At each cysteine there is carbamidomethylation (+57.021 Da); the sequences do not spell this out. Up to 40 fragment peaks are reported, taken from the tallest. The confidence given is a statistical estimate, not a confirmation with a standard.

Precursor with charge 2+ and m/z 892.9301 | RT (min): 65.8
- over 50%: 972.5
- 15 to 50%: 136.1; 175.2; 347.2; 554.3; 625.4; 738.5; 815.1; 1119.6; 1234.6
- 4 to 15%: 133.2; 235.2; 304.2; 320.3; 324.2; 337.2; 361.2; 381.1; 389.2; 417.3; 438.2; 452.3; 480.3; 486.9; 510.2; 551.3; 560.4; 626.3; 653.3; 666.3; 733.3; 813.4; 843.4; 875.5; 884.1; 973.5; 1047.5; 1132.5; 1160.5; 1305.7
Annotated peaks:
- 136.1: imm. Y
- 175.2: y1
- 304.2: y2
- 320.3: b3
- 417.3: y3
- 438.2: y7^2+
- 452.3: a4
- 480.3: b4
- 486.9: y8^2+
- 551.3: b5
- 554.3: y4
- 560.4: y9^2+
- 625.4: y5
- 626.3: y5 isotope
- 653.3: y11^2+
- 666.3: b6
- 733.3: y12^2+
- 738.5: y6
- 813.4: b7
- 815.1: y13^2+
- 843.4: y14^2+
- 875.5: y7
- 884.1: prec-H2O^2+
- 972.5: y8
- 973.5: y8 isotope
- 1047.5: b9
- 1119.6: y9
- 1132.5: a10
- 1160.5: b10
- 1234.6: y10
- 1305.7: y11
Peptide candidates: {"VGYCADFPHIAHLER": 0.99}
Mods: only the fixed ones
Formula: C80H117N23O22S
Precursor error: -0.4 ppm
Bond coverage: 14 of 14

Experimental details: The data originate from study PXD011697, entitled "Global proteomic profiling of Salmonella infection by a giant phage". The protease used was trypsin. Mass spectrometer used: Orbitrap Fusion Lumos. Fragment masses are of low resolution, good to about 0.5 m/z.